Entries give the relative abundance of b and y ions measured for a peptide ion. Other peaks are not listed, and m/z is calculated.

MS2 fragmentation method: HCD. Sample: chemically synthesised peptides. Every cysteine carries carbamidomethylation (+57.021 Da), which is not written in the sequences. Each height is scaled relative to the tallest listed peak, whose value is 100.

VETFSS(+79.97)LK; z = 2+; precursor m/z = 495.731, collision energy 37
- 147.113:33 [y1]
- 229.118:100 [b2]
- 260.197:32 [y2]
- 330.166:8 [b3]
- 331.151:3 [y5++]
- 427.195:6 [y3]
- 514.227:8 [y4]
- 661.296:8 [y5]
- 762.343:25 [y6]
- 891.386:4 [y7]

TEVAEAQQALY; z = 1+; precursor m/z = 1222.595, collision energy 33
- 182.081:9 [y1]
- 231.098:84 [b2]
- 295.165:14 [y2]
- 330.166:99 [b3]
- 401.203:80 [b4]
- 530.246:74 [b5]
- 601.283:99 [b6]
- 622.320:10 [y5]
- 729.341:59 [b7]
- 857.400:75 [b8]
- 928.437:100 [b9]

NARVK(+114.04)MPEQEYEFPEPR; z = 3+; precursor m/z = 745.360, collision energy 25
- 175.119:3 [y1]
- 186.087:3 [b2]
- 249.637:7 [y4++]
- 272.172:60 [y2]
- 323.171:4 [y5++]
- 342.188:10 [b3]
- 401.214:6 [y3]
- 407.721:12 [b6++]
- 441.257:11 [b4]
- 456.248:8 [b7++]
- 469.224:4 [y7++]
- 498.267:99 [y4]
- 520.769:37 [b8++]
- 584.798:49 [b9++]
- 597.775:8 [y9++]
- 645.336:83 [y5]
- 649.320:75 [b10++]
- 683.395:25 [b5]
- 710.823:59 [y11++]
- 730.851:46 [b11++]
- 774.378:79 [y6]
- 776.343:18 [y12++]
- 795.372:54 [b12++]
- 814.435:99 [b6]
- 868.907:34 [b13++]
- 937.441:100 [y7]
- 981.954:16 [b15++]
- 1040.531:33 [b8]
- 1066.484:63 [y8]
- 1168.589:8 [b9]
- 1194.543:31 [y9]
- 1297.632:9 [b10]
- 1323.585:5 [y10]
- 1420.638:12 [y11]
- 1589.738:3 [b12]

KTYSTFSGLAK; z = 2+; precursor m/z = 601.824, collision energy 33
- 147.113:55 [y1]
- 218.150:50 [y2]
- 230.150:23 [b2]
- 331.234:8 [y3]
- 388.255:33 [y4]
- 408.200:8 [b7++]
- 475.287:40 [y5]
- 581.293:8 [b5]
- 622.356:28 [y6]
- 723.404:30 [y7]
- 728.361:10 [b6]
- 810.436:75 [y8]
- 815.393:45 [b7]
- 872.415:20 [b8]
- 973.499:100 [y9]
- 985.499:8 [b9]
- 1056.536:23 [b10]
- 1074.547:83 [y10]

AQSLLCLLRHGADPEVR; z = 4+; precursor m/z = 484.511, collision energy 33
- 175.119:11 [y1]
- 200.103:16 [b2]
- 250.645:8 [y4++]
- 274.187:33 [y2]
- 287.135:2 [b3]
- 403.230:4 [y3]
- 440.717:3 [y8++]
- 474.914:5 [y12+++]
- 500.283:100 [y4]
- 512.609:12 [y13+++]
- 518.768:16 [y9++]
- 550.303:5 [y14+++]
- 575.310:18 [y10++]
- 579.314:10 [y15+++]
- 615.310:4 [y5]
- 631.852:29 [y11++]
- 686.347:2 [y6]
- 711.867:54 [y12++]
- 743.368:7 [y7]
- 768.409:45 [y13++]
- 824.951:2 [y14++]
- 880.427:4 [y8]
- 1036.528:18 [y9]

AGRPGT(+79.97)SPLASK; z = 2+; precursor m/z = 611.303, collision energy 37
- 147.113:100 [y1]
- 234.145:91 [y2]
- 285.167:35 [b3]
- 305.182:35 [y3]
- 439.241:11 [b5]
- 515.319:14 [y5]
- 917.424:20 [b9]

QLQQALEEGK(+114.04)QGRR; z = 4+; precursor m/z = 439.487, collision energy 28
- 175.119:2 [y1]
- 242.150:2 [b2]
- 370.208:5 [b3]
- 396.214:3 [y9+++]
- 408.233:17 [y6++]
- 472.755:37 [y7++]
- 498.267:13 [b4]
- 537.276:100 [y8++]
- 569.304:14 [b5]
- 593.818:43 [y9++]
- 620.320:2 [b10++]
- 629.337:12 [y10++]
- 682.388:1 [b6]
- 693.366:2 [y11++]

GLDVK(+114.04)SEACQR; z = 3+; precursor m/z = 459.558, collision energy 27
- 171.113:32 [b2]
- 175.119:9 [y1]
- 232.108:5 [y3++]
- 267.626:6 [y4++]
- 286.140:25 [b3]
- 303.178:8 [y2]
- 357.693:2 [b6++]
- 385.208:4 [b4]
- 463.208:38 [y3]
- 496.733:87 [y7++]
- 534.245:57 [y4]
- 537.748:3 [b9++]
- 546.267:31 [y8++]
- 603.780:33 [y9++]
- 663.288:28 [y5]
- 714.378:3 [b6]
- 750.320:100 [y6]
- 992.458:15 [y7]

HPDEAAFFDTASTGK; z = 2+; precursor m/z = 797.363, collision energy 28
- 147.113:8 [y1]
- 204.134:26 [y2]
- 235.119:100 [b2]
- 305.182:23 [y3]
- 350.146:4 [b3]
- 392.214:27 [y4]
- 463.251:12 [y5]
- 479.188:8 [b4]
- 550.226:6 [b5]
- 564.299:32 [y6]
- 566.241:4 [b10++]
- 621.263:8 [b6]
- 679.326:15 [y7]
- 728.833:64 [y14++]
- 768.331:10 [b7]
- 826.394:20 [y8]
- 915.400:6 [b8]
- 973.463:24 [y9]
- 1030.427:12 [b9]
- 1044.500:17 [y10]
- 1115.537:14 [y11]
- 1131.474:4 [b10]
- 1202.511:4 [b11]
- 1244.579:21 [y12]
- 1289.543:4 [b12]
- 1359.606:44 [y13]
- 1447.612:3 [b14]
- 1456.659:31 [y14]

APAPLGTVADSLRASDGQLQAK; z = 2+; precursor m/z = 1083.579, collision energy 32
- 147.113:16 [y1]
- 169.097:35 [b2]
- 218.150:16 [y2]
- 240.134:19 [b3]
- 337.187:13 [b4]
- 346.208:16 [y3]
- 450.271:13 [b5]
- 459.293:13 [y4]
- 608.340:6 [b7]
- 644.373:48 [y6]
- 707.409:6 [b8]
- 846.432:10 [y8]
- 854.437:6 [b18++]
- 858.947:13 [y17++]
- 893.473:13 [b10]
- 910.979:3 [b19++]
- 915.489:3 [y18++]
- 917.469:6 [y9]
- 964.016:100 [y19++]
- 975.008:16 [b20++]
- 999.534:13 [y20++]
- 1010.527:13 [b21++]
- 1048.061:16 [y21++]
- 1073.570:10 [y10]
- 1186.654:3 [y11]
- 1273.686:26 [y12]
- 1388.713:13 [y13]
- 1459.750:16 [y14]
- 1522.786:26 [b16]
- 1558.818:10 [y15]
- 1659.866:6 [y16]
- 1716.887:16 [y17]
- 1820.950:6 [b19]
- 1927.024:6 [y19]
- 1998.061:3 [y20]